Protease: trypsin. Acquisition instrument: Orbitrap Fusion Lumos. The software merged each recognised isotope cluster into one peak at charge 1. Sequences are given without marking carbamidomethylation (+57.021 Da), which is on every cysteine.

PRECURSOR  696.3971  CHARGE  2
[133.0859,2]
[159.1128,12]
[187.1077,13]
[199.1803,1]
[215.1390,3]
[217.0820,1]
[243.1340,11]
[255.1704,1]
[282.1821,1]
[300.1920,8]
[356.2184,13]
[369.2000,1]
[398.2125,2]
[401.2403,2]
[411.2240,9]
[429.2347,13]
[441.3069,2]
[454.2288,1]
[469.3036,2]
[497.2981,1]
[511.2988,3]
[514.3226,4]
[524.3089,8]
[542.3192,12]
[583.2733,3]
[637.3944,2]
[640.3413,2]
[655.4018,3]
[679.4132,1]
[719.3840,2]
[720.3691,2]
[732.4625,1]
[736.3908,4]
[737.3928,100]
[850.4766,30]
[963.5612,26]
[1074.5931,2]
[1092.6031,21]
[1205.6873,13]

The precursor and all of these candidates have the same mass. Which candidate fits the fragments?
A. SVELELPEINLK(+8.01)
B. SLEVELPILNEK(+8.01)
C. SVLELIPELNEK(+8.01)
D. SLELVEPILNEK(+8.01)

Best fit: C
Series b and y, matched ions: 4 for A, 4 for B, 14 for C and 4 for D.

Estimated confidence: very strong
Fragment matches:
159.1128	a2+
187.1077	b2+
215.1390	internal-LE-CO
243.1340	internal-LE
282.1821	b3-H2O+
300.1920	b3+
356.2184	internal-LEL
369.2000	y6++
398.2125	y3+
401.2403	a4+
411.2240	b4-H2O+
429.2347	b4+
454.2288	internal-PELN
469.3036	internal-LELI
511.2988	y4+
514.3226	a5+
524.3089	b5-H2O+
542.3192	b5+
583.2733	internal-PELNE
637.3944	b6-H2O+
640.3413	y5+
655.4018	b6+
719.3840	y6-H2O+
720.3691	y6-NH3+
737.3928	y6+
850.4766	y7+
963.5612	y8+
1074.5931	y9-H2O+
1092.6031	y9+
1205.6873	y10+